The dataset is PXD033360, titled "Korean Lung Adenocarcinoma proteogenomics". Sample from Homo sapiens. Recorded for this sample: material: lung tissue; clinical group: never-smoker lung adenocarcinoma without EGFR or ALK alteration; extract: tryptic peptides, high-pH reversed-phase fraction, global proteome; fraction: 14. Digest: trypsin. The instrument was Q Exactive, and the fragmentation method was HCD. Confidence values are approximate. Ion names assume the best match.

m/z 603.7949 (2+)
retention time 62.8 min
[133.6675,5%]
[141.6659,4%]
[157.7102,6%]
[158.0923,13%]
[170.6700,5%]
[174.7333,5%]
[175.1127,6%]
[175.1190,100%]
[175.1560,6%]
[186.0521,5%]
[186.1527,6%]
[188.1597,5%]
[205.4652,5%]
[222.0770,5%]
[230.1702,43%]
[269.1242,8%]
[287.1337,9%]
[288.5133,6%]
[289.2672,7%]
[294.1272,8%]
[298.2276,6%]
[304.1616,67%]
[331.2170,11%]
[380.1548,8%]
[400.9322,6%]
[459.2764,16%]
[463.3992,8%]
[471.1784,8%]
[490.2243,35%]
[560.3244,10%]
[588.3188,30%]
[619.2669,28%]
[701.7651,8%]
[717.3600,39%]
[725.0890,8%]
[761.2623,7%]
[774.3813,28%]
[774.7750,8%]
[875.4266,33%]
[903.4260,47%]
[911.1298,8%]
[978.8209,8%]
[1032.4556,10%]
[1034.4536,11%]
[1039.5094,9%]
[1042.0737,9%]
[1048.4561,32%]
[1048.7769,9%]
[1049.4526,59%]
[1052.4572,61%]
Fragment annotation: y1 +R at 175.1190, y2 +E at 304.1616, y4 +GE at 490.2243, y5 +E at 619.2669, b1 +(tmt)-T at 331.2170, b2 +Q at 459.2764, b3 +E at 588.3188, b4 +E at 717.3600, b5 +G at 774.3813, b6 +E at 903.4260, b7 +E at 1032.4556, y1-NH3 at 158.0923, y2-NH3 at 287.1337, a3 at 560.3244, a6 at 875.4266, intact tag at 230.1702
Leading candidate: (tmt)-TQEEGEER
Posterior probability: 0.99
Also possible: n/a
Monoisotopic mass: 1205.5727 Da
Bonds covered: 7 of 7
Protein match: Diablo IAP-binding mitochondrial protein (DIABLO, Q9NR28)
Protein positions: 220-227
Taxon: Homo sapiens
Residues whose order the peaks leave open: none